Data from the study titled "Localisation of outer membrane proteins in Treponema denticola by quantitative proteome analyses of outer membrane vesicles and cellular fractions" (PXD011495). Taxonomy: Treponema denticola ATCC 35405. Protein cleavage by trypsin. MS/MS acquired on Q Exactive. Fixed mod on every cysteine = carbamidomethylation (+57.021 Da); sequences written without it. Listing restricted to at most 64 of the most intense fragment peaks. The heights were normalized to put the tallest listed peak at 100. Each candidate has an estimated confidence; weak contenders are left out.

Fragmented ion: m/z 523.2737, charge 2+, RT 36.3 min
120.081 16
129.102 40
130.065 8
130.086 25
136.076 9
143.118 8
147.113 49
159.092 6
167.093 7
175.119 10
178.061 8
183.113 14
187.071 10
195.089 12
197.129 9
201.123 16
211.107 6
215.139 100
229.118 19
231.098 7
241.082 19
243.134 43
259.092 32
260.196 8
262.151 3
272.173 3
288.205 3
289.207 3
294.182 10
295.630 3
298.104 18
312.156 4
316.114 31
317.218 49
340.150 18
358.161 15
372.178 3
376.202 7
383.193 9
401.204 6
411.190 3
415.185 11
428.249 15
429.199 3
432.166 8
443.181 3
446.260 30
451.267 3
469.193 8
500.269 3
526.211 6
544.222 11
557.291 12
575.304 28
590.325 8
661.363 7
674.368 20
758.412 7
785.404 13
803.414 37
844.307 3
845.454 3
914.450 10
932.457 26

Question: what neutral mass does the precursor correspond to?
1044.533 Da, from (m/z − 1.00728) × 2.

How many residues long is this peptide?
A total of 9 residues.

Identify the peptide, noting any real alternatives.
{"IEEVEEGIK": "very strong, 99%"}

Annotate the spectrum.
* 129.102 = y1-H2O+
* 130.086 = y1-NH3+
* 147.113 = y1+
* 187.071 = internal EG
* 201.123 = internal EV-CO
* 211.107 = internal EV-H2O
* 215.139 = a2+
* 229.118 = internal EV
* 231.098 = internal EE-CO
* 241.082 = internal EE-H2O
* 243.134 = b2+
* 259.092 = internal EE
* 260.196 = y2+
* 298.104 = internal EEG-H2O
* 316.114 = internal EEG
* 317.218 = y3+
* 340.150 = internal EEV-H2O
* 358.161 = internal EEV
* 372.178 = b3+
* 415.185 = internal VEEG
* 428.249 = y4-H2O+
* 429.199 = internal EEGI
* 446.260 = y4+
* 557.291 = y5-H2O+
* 575.304 = y5+
* 674.368 = y6+
* 785.404 = y7-H2O+
* 803.414 = y7+
* 914.450 = y8-H2O+
* 932.457 = y8+

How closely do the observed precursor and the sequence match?
theoretical_mz=523.2742; error=-1.0 ppm.

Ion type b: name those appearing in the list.
b2 and b3.